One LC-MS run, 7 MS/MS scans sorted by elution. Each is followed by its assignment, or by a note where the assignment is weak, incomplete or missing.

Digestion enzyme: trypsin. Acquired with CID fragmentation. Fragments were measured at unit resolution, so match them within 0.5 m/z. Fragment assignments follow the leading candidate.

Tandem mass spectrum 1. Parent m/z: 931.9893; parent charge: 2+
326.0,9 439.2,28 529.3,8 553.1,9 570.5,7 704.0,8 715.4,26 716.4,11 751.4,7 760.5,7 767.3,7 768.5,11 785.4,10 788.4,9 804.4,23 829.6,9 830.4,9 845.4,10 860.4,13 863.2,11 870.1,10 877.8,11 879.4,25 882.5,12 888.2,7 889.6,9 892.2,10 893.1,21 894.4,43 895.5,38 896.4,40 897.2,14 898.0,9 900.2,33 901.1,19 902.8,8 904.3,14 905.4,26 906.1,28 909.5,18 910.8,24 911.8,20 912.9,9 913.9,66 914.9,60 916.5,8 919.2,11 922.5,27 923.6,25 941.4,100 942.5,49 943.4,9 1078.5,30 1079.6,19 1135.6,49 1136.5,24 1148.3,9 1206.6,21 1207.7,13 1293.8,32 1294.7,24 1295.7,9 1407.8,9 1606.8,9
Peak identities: 326.0 is b3-H2O; 439.2 is b4-H2O; 529.3 is y4; 570.5 is b5; 704.0 is y13++; 715.4 is y6; 716.4 is y6 isotope; 751.4 is y14-H2O++; 760.5 is y14++; 767.3 is b8-H2O; 785.4 is b8; 788.4 is b15++; 905.4 is b9-NH3; 922.5 is b9; 941.4 is y8; 942.5 is y8 isotope; 1078.5 is y9; 1079.6 is y9 isotope; 1135.6 is y10; 1136.5 is y10 isotope; 1206.6 is y11; 1207.7 is y11 isotope; 1293.8 is y12; 1294.7 is y12 isotope; 1606.8 is y15
Ranked matches:
- (+57.02)-AQSLLSAGHPEGEQIIR (prob. 30%)
- anything else (prob. 70%)

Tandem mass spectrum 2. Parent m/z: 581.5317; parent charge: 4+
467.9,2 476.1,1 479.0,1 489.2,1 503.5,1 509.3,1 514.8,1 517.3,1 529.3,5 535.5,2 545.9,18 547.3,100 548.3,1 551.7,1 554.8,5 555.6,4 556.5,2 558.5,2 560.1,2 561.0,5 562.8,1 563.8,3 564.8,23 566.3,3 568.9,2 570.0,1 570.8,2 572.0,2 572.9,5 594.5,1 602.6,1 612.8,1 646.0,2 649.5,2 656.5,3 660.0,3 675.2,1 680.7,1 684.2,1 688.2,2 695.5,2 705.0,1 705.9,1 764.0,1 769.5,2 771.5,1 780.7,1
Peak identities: no assignments
Ranked matches: no confident match

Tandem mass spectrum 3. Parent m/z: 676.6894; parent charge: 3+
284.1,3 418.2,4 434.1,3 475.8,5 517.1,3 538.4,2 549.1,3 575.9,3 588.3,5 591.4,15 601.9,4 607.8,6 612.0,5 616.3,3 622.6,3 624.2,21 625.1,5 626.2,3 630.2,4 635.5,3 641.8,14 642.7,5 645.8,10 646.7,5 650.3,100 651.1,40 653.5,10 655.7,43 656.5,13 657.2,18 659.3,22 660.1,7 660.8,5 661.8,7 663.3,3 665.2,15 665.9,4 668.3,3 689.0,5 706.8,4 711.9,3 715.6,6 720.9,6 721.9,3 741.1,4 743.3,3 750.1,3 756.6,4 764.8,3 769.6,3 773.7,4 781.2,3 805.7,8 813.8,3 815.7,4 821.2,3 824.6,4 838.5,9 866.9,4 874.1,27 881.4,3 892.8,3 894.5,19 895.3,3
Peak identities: 418.2 is y4; 588.3 is y6; 659.3 is y7; 660.1 is y7 isotope
Ranked matches:
- (+57.02)-LASTLVHLGEYQAAVDGAR (prob. 40%)
- anything else (prob. 60%)

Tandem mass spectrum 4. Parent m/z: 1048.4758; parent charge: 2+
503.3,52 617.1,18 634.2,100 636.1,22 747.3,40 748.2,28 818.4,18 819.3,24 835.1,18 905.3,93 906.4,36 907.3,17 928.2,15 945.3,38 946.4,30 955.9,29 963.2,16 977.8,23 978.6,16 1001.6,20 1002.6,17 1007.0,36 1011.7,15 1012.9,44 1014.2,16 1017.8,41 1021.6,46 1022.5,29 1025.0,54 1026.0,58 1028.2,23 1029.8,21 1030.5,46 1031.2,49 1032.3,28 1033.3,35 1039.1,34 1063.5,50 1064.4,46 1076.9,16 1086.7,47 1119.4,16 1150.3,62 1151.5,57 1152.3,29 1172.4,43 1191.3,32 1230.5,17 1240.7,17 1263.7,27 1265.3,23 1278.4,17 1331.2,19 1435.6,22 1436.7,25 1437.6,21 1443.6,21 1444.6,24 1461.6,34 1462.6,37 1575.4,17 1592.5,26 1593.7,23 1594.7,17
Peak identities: 819.3 is y8; 945.3 is b8; 1032.3 is b9; 1039.1 is parent-H2O++; 1064.4 is y11; 1119.4 is b10; 1151.5 is y12; 1172.4 is b11-H2O; 1436.7 is y15; 1437.6 is y15 isotope; 1443.6 is b14-H2O; 1461.6 is b14; 1462.6 is b14 isotope
Ranked matches:
- YFDSFGDLSSASAIM(+15.99)GNAKV (prob. 90%)
Formula: C92H138N22O32S
Monoisotopic mass: 2094.9568 Da
Cleavage: one end was not made by the enzyme

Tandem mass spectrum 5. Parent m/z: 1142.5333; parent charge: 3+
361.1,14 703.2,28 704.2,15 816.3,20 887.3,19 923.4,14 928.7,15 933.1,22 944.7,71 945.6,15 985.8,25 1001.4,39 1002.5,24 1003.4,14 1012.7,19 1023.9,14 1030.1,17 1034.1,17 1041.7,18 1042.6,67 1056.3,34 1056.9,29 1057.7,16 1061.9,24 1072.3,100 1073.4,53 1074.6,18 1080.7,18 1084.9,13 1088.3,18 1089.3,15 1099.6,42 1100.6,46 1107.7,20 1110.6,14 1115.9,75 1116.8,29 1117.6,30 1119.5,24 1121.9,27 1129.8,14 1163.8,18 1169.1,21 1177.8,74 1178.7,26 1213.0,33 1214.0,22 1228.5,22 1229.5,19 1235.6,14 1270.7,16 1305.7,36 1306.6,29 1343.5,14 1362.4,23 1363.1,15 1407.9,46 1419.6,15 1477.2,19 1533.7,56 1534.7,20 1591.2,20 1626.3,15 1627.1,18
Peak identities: 361.1 is y3; 703.2 is y6; 704.2 is y6 isotope; 816.3 is y7; 887.3 is y8; 923.4 is y17++; 928.7 is b15++; 985.8 is b16++; 1001.4 is y9; 1002.5 is y9 isotope; 1072.3 is y10; 1073.4 is y10 isotope; 1088.3 is b9; 1089.3 is b9 isotope; 1099.6 is b18++; 1177.8 is b20++; 1213.0 is b21++; 1228.5 is y12; 1229.5 is y12 isotope; 1305.7 is b23++; 1343.5 is y13; 1362.4 is b24++; 1419.6 is b25++; 1533.7 is b27++; 1591.2 is b28++; 1626.3 is b29++ or y29-H2O++
Ranked matches:
- (+57.02)-VGPDTERIYDDDFFQNLDGVANALDNIDAR (prob. 30%)
- VGPD(+57.02)TERIYDDDFFQNLDGVANALDNIDAR (prob. 10%)
- VGPDTE(+57.02)RIYDDDFFQNLDGVANALDNIDAR (prob. 5%)
- anything else (prob. 55%)
The peaks do not settle the modification site.

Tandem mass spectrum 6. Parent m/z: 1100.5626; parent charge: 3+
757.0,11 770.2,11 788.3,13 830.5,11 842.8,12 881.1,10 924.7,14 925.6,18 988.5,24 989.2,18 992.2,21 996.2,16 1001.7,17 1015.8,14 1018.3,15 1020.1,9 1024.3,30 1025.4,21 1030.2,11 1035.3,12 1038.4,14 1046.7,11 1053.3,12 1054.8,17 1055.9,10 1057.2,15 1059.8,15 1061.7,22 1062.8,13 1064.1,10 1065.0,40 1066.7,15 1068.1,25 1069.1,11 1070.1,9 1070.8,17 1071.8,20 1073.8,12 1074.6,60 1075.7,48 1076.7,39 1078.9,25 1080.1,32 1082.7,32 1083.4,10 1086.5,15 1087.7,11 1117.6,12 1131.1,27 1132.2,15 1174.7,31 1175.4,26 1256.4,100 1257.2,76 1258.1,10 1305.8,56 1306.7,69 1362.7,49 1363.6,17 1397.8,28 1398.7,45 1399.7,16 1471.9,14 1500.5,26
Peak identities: 788.3 is b8; 881.1 is y14++; 924.7 is y15++; 988.5 is y16++; 1024.3 is y17++; 1038.4 is b10; 1065.0 is b20++; 1074.6 is y18++; 1131.1 is y19++; 1174.7 is y20++; 1256.4 is y21++; 1305.8 is y22++; 1362.7 is y23++; 1397.8 is y24++; 1398.7 is y11; 1399.7 is y11 isotope
Ranked matches:
- N(+0.98)GQGFALVYSITAQSTFNDLQDLREQILR isolated at M+1 (prob. 90%)
Formula: C145H228N40O48
Monoisotopic mass: 3297.6630 Da

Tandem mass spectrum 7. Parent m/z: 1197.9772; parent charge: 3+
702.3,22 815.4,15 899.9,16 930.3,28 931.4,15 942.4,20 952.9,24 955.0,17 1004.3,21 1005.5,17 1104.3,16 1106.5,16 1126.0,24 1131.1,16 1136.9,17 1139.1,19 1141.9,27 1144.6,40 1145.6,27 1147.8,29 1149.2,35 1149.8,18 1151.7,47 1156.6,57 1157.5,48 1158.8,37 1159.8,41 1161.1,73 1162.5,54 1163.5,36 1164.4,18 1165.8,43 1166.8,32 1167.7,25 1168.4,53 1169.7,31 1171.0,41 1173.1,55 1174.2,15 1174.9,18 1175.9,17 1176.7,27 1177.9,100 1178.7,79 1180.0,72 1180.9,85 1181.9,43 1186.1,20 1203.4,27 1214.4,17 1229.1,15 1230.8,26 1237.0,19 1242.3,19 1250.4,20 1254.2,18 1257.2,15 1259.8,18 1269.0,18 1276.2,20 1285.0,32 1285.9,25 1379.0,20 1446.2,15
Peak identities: 702.3 is y6; 815.4 is y7; 930.3 is y8; 931.4 is y8 isotope; 955.0 is y17++; 1004.3 is b10-H2O; 1104.3 is y20++; 1156.6 is y10; 1157.5 is y10 isotope; 1168.4 is y21++; 1285.0 is y23++ or y11
Ranked matches:
- AYTTQSLASVAYQINALANNVLQLLDIQASQLR isolated at M+1 (prob. 30%)
- AYTTQSLASVAYQIN(+0.98)ALANNVLQLLDIQASQLR (prob. 5%)
- AYTTQSLASVAYQ(+0.98)INALANNVLQLLDIQASQLR (prob. 5%)
- anything else (prob. 60%)